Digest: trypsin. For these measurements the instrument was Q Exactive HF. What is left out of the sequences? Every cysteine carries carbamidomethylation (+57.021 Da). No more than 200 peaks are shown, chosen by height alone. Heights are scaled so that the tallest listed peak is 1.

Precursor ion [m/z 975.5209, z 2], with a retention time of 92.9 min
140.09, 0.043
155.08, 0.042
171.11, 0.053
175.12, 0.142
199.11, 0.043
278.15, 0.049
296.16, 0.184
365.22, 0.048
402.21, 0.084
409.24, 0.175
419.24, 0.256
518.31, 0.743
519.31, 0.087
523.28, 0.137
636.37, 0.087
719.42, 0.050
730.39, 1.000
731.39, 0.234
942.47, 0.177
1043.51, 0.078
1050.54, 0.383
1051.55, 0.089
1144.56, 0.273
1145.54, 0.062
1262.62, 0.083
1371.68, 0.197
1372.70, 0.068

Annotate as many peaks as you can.
ion	m/z
b2	171.11
y1	175.12
int. PT	199.11
int. PPT-H2O	278.15
int. PPT	296.16
b4	365.22
y3-NH3	402.21
int. PPTI	409.24
y3	419.24
y4	518.31
y4+i	519.31
int. PPTIN	523.28
int. PPTINI	636.37
y6	730.39
y6+i	731.39
y8	942.47
y9	1043.51
y10	1144.56
y12	1371.68

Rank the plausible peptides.
VAPPTINITTPDPDVPFR (confidence 0.99)

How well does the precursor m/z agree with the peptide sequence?
By calculation the m/z is 975.5202, which means an error of +0.7 ppm.

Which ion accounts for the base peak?
That's y6 at m/z 730.39, in other words the last 6 residues (PDVPFR), charge 1+.

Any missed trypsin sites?
None.

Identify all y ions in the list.
y1, y3, y4, y6, y8, y9, y10 and y12.